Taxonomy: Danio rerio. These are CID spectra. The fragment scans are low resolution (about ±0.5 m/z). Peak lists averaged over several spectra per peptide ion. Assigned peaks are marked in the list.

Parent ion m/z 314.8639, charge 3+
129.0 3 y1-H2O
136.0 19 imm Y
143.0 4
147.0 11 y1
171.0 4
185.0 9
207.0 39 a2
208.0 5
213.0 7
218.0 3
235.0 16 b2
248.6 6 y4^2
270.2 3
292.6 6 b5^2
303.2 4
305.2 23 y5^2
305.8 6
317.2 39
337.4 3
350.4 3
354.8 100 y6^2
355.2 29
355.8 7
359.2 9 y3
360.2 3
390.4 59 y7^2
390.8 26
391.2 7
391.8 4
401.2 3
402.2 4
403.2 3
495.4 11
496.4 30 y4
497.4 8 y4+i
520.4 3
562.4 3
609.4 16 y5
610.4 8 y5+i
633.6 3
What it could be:
  YAVIHVIK (very high, 99%)
Mods: none
Calculated monoisotopic mass: 941.5698 Da
Matched intensity: 64%
Bond coverage: 6 of 7